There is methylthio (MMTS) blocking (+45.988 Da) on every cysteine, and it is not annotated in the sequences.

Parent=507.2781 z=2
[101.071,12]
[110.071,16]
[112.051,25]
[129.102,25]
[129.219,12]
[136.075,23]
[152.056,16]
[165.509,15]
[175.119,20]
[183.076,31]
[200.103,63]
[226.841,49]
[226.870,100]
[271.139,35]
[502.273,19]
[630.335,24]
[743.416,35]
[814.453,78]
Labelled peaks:
* 175.119 = y1 +R
* 502.273 = y4 +AQQ
* 630.335 = y5 +Q
* 743.416 = y6 +L
* 814.453 = y7 +A
* 200.103 = b2 +AQ
* 271.139 = b3 +A
* 183.076 = b2-NH3
* 101.071 = imm. Q
Best hit: AQALQAQQR [0.99]
Modified residues: none
Precursor error: +0.3 ppm
Bonds covered: 5 of 8
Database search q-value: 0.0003
From protein: Serologically defined colon cancer antigen 8 (SDCCAG8, Q86SQ7)
Organism: Homo sapiens
Order not fixed by the main ion series: A1-Q2, A6-Q8

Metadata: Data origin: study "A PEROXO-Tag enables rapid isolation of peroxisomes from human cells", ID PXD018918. The sample was taken from Homo sapiens. Sample details: strain: HEK293T; material: whole-cell lysate; extract: none (whole-cell digest); pool: Control-PEROXO and HA-PEROXO cells combined, high pH fractionated. Protease used: trypsin. MS/MS acquired on Q Exactive HF-X.